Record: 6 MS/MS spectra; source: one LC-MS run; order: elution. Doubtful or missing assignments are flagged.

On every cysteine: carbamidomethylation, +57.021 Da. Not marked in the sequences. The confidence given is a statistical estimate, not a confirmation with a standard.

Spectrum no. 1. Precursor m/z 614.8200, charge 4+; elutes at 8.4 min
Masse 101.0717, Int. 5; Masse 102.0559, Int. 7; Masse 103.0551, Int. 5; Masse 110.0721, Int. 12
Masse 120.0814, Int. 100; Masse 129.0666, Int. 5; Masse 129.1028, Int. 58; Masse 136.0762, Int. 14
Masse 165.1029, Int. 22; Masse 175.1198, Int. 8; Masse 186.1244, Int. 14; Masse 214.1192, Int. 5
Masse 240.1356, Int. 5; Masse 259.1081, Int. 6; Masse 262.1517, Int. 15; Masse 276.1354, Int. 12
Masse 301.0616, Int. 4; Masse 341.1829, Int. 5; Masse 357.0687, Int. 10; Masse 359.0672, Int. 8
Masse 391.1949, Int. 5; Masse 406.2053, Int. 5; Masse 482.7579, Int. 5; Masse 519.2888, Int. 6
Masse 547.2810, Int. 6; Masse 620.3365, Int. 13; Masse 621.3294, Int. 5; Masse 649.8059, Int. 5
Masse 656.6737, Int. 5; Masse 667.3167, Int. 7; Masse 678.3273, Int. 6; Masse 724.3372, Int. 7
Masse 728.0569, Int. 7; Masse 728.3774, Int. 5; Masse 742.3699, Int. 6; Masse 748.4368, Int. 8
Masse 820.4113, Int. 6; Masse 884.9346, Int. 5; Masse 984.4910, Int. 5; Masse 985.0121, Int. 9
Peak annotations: 101.0717 imm. Q | 102.0559 imm. E | 120.0814 imm. F | 175.1198 y1 | 186.1244 internal NV-CO | 214.1192 internal NV | 259.1081 b2-NH3 | 262.1517 y2 | 276.1354 b2 | 391.1949 y3 | 482.7579 y8 2+ | 519.2888 y4 | 547.2810 y9 2+ | 620.3365 y5 | 656.6737 y17 3+ | 678.3273 y11 2+ | 742.3699 y12 2+ | 748.4368 y6 | 820.4113 y14 2+ | 884.9346 y15 2+
Rank 1: FQNVAKEGVKFDESEKTKESR
Confidence: probable
Modifications: none
Error: +6.7 ppm
Species: Homo sapiens

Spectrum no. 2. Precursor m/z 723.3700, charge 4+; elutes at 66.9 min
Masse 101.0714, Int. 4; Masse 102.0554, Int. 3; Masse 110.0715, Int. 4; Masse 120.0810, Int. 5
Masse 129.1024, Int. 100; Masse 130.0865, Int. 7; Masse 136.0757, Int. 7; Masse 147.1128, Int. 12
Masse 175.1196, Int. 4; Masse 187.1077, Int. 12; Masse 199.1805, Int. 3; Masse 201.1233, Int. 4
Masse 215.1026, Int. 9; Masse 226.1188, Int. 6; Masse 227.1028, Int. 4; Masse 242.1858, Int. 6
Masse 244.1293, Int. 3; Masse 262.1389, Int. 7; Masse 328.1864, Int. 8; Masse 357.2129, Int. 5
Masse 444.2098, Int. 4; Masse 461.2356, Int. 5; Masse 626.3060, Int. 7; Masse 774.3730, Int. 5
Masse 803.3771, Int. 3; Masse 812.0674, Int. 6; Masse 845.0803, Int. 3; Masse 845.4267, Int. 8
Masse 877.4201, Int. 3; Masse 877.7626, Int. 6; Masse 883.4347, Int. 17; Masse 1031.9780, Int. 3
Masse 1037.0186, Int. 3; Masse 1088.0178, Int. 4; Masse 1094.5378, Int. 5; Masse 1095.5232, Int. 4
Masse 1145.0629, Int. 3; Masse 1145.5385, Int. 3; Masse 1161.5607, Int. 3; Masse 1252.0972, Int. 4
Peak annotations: 101.0714 imm. Q | 102.0554 imm. E | 129.1024 y1-H2O | 130.0865 y1-NH3 | 136.0757 imm. Y | 147.1128 y1 | 242.1858 b2 | 244.1293 y2-H2O | 262.1389 y2 | 328.1864 internal DVL | 357.2129 b3 | 444.2098 y4-NH3 | 461.2356 y4 | 803.3771 y13-NH3 2+ | 845.4267 y21 3+ | 1031.9780 y17-H2O 2+ | 1161.5607 y19 2+
Rank 1: LKDVLLQVDDERRN(deam)AEQYKDQADK
Confidence: uncertain
Other contenders: LKDVLLQ(deam)VDDERRNAEQYKDQADK, outside chance; LKDVLLQVDDERRNAEQ(deam)YKDQADK, outside chance; LKDVLLQVDDERRNAEQYKDQADK selected as M+1, outside chance
Species: Homo sapiens

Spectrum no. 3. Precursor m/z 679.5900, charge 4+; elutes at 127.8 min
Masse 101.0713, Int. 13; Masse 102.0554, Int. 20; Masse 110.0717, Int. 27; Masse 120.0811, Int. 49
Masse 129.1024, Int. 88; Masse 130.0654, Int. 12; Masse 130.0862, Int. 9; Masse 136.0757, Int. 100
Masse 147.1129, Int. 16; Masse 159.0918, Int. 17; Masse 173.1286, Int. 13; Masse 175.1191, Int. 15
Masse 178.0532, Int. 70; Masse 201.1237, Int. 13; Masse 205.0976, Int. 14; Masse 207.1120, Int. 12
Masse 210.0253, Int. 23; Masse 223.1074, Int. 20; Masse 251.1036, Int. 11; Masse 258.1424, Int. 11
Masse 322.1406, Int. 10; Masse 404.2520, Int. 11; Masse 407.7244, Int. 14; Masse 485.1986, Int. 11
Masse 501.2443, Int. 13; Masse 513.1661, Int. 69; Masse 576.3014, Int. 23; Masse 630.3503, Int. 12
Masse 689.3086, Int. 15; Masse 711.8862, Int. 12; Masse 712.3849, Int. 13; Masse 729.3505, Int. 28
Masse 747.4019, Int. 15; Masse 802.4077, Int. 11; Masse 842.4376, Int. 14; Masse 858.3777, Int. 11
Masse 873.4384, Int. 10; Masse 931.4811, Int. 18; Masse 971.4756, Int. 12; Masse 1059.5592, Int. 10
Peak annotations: 101.0713 imm. Q | 102.0554 imm. E | 129.1024 y1-H2O | 130.0862 y1-NH3 | 136.0757 imm. Y | 147.1129 y1 | 201.1237 a2 | 258.1424 y2-H2O | 322.1406 internal SYA | 404.2520 y3 | 501.2443 internal TRNE | 576.3014 y5 | 630.3503 y11 2+ | 711.8862 y12 2+ | 712.3849 y12 2+ isotope | 729.3505 b6 | 747.4019 y13 2+ | 842.4376 b7 | 931.4811 y8 | 971.4756 b8 | 1059.5592 y9
Rank 1: IDTRNELESYAYSLKNQIGDKEK selected as M+1
Confidence: probable
Modifications: none
Species: Homo sapiens

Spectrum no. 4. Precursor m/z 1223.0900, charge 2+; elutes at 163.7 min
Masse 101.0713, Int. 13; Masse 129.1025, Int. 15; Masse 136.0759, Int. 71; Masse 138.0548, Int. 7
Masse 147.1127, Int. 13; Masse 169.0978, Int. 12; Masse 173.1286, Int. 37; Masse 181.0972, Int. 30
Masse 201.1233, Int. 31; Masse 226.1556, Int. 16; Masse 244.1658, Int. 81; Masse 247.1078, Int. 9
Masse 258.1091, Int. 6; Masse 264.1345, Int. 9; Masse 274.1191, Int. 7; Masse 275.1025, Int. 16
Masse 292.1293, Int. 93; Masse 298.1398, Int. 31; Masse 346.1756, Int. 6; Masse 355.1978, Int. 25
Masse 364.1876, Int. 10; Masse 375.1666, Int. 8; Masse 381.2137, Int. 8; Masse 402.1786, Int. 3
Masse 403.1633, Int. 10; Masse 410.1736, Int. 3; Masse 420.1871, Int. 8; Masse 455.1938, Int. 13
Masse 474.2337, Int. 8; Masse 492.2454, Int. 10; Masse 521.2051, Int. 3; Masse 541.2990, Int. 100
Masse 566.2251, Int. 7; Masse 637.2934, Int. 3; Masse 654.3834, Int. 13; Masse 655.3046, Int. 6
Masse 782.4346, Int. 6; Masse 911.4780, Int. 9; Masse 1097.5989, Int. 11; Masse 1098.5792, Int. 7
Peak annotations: 101.0713 imm. Q | 129.1025 y1-H2O | 136.0759 imm. Y | 147.1127 y1 | 169.0978 internal PA | 173.1286 a2 | 201.1233 b2 | 226.1556 y2-H2O | 244.1658 y2 | 258.1091 internal EQ | 264.1345 internal YQ-CO | 274.1191 internal WS | 292.1293 internal YQ | 298.1398 internal PAE | 346.1756 b3-H2O | 355.1978 y3-H2O | 364.1876 b3 | 402.1786 internal TNW | 420.1871 internal QYQ | 455.1938 internal YQY | 474.2337 b4-H2O | 492.2454 b4 | 541.2990 y5 | 637.2934 b5-H2O | 654.3834 y6 | 655.3046 b5 | 782.4346 y7 | 911.4780 y8
Rank 1: TVYQYQYTNWSVEQLPAEPK selected as M+1
Confidence: favoured
Other contenders: TVYQYQYTN(deam)WSVEQLPAEPK, outside chance; TVYQYQ(deam)YTNWSVEQLPAEPK, outside chance
Species: Homo sapiens

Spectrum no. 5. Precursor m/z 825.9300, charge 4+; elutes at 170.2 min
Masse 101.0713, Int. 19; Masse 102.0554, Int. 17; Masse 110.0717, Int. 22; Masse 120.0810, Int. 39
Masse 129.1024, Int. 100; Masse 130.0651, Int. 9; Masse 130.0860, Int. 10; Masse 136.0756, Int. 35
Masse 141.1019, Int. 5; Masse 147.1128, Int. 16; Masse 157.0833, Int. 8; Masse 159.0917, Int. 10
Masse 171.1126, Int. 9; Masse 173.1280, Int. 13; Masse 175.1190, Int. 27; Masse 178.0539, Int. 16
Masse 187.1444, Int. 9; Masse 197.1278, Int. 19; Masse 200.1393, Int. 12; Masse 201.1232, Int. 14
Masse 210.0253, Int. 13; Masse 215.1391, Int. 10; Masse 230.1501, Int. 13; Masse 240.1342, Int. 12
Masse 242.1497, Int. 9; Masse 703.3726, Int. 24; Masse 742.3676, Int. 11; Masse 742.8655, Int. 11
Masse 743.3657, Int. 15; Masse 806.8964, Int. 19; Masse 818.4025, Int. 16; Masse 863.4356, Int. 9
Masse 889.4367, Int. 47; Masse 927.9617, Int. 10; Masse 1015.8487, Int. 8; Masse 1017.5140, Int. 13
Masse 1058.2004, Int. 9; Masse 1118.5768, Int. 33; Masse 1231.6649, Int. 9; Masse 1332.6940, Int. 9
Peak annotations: 101.0713 imm. Q | 102.0554 imm. E | 120.0810 b2-H2O 2+ | 173.1280 internal SL-CO | 175.1190 y1 | 187.1444 internal IT-CO | 197.1278 internal IT-H2O | 200.1393 internal KA | 201.1232 internal SL | 215.1391 internal IT | 230.1501 internal TK | 240.1342 b2-NH3 | 242.1497 internal LQ | 703.3726 y6 | 742.3676 b6 | 742.8655 b13 2+ | 743.3657 b13 2+ isotope | 806.8964 b14 2+ | 818.4025 y7 | 863.4356 b15 2+ | 889.4367 y8 | 927.9617 b16 2+ | 1017.5140 y9 | 1118.5768 y10 | 1231.6649 y11 | 1332.6940 y12
Rank 1: KQELQDERDSLAAQLEITLTKADSEQLAR selected as M+1
Confidence: probable
Modifications: none
Species: Homo sapiens

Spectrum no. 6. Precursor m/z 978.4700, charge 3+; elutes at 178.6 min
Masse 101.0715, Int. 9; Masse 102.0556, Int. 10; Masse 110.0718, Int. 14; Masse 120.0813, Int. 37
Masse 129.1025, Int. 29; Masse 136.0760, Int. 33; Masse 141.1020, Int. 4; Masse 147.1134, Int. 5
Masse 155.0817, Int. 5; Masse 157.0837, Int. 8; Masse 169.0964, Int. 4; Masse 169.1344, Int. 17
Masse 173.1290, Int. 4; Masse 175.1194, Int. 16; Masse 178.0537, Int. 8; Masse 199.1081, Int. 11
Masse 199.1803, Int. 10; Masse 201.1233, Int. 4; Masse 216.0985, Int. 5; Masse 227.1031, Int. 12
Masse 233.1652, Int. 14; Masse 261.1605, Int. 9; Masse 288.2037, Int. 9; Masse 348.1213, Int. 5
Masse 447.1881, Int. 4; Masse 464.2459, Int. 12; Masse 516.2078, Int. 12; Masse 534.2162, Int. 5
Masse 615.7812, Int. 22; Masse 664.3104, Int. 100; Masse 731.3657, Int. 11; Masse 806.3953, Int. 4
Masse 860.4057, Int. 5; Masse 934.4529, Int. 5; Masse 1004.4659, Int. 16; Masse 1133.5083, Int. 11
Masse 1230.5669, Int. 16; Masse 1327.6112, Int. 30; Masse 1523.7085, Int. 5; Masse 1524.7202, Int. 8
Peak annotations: 101.0715 imm. Q | 102.0556 imm. E | 120.0813 imm. F | 136.0760 imm. Y | 173.1290 internal LS-CO | 175.1194 y1 | 199.1081 internal PE-CO | 199.1803 a2 | 201.1233 internal LS | 216.0985 internal SQ | 227.1031 internal PE | 288.2037 y2 | 615.7812 y11 2+ | 664.3104 y12 2+ | 731.3657 y6 | 860.4057 y7 | 1004.4659 y9 | 1133.5083 y10 | 1230.5669 y11 | 1327.6112 y12
Rank 1: LLSQEEGEYFNVPVPPEGSEANEELR selected as M+1
Confidence: probable
Modifications: none
Species: Homo sapiens

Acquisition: Sample origin: Homo sapiens. The sample: material: peripheral blood mononuclear cells; treatment: inflammatory stimulation plus dexamethasone; extract: cytoplasmic proteins. Digestion protease: trypsin. Which fragmentation method? HCD.